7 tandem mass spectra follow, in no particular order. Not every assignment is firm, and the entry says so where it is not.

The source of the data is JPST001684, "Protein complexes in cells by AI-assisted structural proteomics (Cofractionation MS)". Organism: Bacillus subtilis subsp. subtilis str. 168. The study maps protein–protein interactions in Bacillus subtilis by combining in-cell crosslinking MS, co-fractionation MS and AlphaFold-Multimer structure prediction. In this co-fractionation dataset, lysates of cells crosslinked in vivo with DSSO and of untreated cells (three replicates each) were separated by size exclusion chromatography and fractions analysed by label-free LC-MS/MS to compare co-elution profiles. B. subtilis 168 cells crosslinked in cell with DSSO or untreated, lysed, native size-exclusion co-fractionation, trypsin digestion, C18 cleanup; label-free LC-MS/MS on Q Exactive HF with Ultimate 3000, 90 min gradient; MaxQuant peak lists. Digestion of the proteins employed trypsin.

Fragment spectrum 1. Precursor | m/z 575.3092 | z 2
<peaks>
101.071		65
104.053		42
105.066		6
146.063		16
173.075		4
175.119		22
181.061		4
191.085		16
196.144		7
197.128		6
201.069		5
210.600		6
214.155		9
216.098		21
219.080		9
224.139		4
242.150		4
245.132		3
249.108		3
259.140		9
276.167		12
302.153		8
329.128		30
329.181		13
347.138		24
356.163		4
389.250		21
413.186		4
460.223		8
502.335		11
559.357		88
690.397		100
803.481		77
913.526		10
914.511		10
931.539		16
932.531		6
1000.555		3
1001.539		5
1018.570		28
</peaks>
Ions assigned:
ion	m/z
y(1)	175.119
y(2)	276.167
y(3)	389.250
y(4)	502.335
y(5)	559.357
y(6)	690.397
y(7)	803.481
y(8)	931.539
y(9)	1018.570
b(2)	219.080
b(3)	347.138
b(4)	460.223
y(2)-NH3	259.140
y(8)-H2O	913.526
y(8)-NH3	914.511
y(9)-H2O	1000.555
y(9)-NH3	1001.539
b(2)-H2O	201.069
b(3)-H2O	329.128
a(2)	191.085
int(QL-CO)	214.155
int(SQ)	216.098
int(QL)	242.150
int(LM)	245.132
int(LMG)	302.153
int(SQL)	329.181
imm(Q)	101.071
imm(M)	104.053
Possible peptides: {"MSQLMGIITR": "99%"}
Modified residues: none
Formula: C48H88N14O14S2

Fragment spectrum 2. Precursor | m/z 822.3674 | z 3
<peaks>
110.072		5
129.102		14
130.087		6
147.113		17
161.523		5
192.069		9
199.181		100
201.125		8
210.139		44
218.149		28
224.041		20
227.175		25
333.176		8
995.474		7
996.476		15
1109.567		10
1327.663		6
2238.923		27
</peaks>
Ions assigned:
ion	m/z
y(1)	147.113
y(2)	218.149
y(3)	333.176
y(19)	2238.923
b(2)	227.175
y(1)-H2O	129.102
y(1)-NH3	130.087
y(2)-NH3	201.125
a(2)	199.181
Possible peptides: {"ILSGDEEEIEMRDLEDEEDAK": "60%"}

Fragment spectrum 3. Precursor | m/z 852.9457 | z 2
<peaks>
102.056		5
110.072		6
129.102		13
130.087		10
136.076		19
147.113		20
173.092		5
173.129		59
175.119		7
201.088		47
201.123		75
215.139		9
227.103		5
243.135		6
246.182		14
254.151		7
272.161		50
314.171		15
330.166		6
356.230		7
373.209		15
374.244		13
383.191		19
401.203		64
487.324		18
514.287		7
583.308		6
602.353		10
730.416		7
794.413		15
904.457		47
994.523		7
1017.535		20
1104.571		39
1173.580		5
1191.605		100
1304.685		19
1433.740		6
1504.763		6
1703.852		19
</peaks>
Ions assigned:
ion	m/z
y(1)	147.113
y(2)	246.182
y(3)	374.244
y(4)	487.324
y(5)	602.353
y(6)	730.416
y(7)	904.457
y(8)	1017.535
y(9)	1104.571
y(10)	1191.605
y(11)	1304.685
y(12)	1433.740
y(13)	1504.763
b(2)	201.123
b(3)	272.161
b(4)	401.203
b(5)	514.287
y(1)-H2O	129.102
y(1)-NH3	130.087
y(3)-H2O	356.230
b(3)-H2O	254.151
b(4)-H2O	383.191
b(6)-H2O	583.308
a(2)	173.129
a(4)	373.209
int(AE-CO)	173.092
int(AE)	201.088
int(EI-CO)	215.139
int(EI)	243.135
int(LAE)	314.171
int(EIS)	330.166
imm(E)	102.056
Possible peptides: {"SLAEISSLC[+71.0371]QDLQVK": "90%"}

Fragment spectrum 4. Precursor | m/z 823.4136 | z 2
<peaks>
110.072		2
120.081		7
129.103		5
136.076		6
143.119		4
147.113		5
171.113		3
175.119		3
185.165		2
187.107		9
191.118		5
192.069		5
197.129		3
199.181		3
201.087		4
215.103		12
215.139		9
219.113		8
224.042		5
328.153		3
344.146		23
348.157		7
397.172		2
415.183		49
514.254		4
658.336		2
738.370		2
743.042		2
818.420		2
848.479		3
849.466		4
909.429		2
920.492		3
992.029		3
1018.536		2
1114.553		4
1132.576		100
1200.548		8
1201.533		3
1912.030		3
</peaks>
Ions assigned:
ion	m/z
y(1)	175.119
y(9)	920.492
y(11)	1132.576
b(2)	215.103
b(3)	344.146
b(4)	415.183
b(5)	514.254
b(4)-H2O	397.172
a(2)	187.107
int(AV-CO)	143.119
int(AV)	171.113
int(VP)	197.129
int(EA)	201.087
imm(F)	120.081
Possible peptides: {"DVEAVPDGNGGSFLLR": "90%"}
Modified residues: none
Formula: C71H112N20O25

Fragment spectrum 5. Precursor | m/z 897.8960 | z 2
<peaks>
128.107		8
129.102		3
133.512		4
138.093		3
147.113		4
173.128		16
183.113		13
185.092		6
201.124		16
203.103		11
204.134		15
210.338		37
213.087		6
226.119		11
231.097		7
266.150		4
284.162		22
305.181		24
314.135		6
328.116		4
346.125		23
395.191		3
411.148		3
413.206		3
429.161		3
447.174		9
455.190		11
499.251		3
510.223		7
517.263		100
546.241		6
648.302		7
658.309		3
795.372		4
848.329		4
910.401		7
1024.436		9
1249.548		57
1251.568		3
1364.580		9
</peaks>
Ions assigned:
ion	m/z
y(1)	147.113
y(2)	204.134
y(3)	305.181
y(5)	517.263
y(6)	648.302
y(7)	795.372
y(8)	910.401
y(9)	1024.436
y(11)	1249.548
y(12)	1364.580
b(2)	201.124
b(5)	546.241
y(1)-H2O	129.102
y(5)-H2O	499.251
b(2)-H2O	183.113
b(3)-H2O	284.162
b(4)-H2O	413.206
a(2)	173.128
int(DP-CO)	185.092
int(TT)	203.103
int(DP)	213.087
int(PQ)	226.119
int(TE)	231.097
int(PDT)	314.135
int(TED-H2O)	328.116
int(TED)	346.125
int(TTED)	447.174
int(DPQN)	455.190
Possible peptides: {"VTTEDPQNDFMPDTGK": "99%"}
Modified residues: none
Formula: C75H115N19O30S

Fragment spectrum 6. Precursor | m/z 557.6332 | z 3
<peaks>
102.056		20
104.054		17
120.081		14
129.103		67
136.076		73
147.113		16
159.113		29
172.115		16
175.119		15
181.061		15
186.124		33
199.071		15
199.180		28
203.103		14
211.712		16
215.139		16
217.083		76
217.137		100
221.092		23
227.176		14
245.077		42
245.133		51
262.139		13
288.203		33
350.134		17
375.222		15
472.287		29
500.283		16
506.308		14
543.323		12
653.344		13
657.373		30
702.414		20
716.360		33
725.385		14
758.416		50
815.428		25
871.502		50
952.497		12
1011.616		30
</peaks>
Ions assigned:
ion	m/z
y(1)	147.113
y(2)	262.139
y(3)	375.222
y(6)	702.414
y(9)	1011.616
y(9) 2+	506.308
b(2)	245.077
y(1)-H2O	129.103
a(2)	217.083
imm(E)	102.056
Possible peptides: {"DEETGKPLVDVILDK": "90%"}
Modified residues: none
Formula: C73H123N17O27

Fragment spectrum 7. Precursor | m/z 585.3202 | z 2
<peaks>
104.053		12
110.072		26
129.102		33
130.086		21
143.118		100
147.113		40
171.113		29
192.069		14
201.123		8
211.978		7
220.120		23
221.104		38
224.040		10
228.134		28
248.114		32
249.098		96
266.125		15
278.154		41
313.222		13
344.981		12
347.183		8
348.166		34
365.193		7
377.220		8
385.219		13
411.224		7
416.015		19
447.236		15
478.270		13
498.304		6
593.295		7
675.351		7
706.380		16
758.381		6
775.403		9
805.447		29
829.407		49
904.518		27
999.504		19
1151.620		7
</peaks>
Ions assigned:
ion	m/z
y(1)	147.113
y(2)	278.154
y(3)	377.220
y(4)	478.270
y(5)	593.295
y(6)	706.380
y(7)	805.447
y(8)	904.518
b(2)	266.125
b(3)	365.193
y(1)-H2O	129.102
y(1)-NH3	130.086
b(2)-H2O	248.114
b(2)-NH3	249.098
b(3)-H2O	347.183
b(3)-NH3	348.166
b(4)-NH3	447.236
b(6)-NH3	675.351
b(7)-H2O	775.403
int(TV)	201.123
imm(M)	104.053
imm(H)	110.072
Possible peptides: {"QHVVLDTVMK": "99%"}
Modified residues: none
Formula: C51H88N14O15S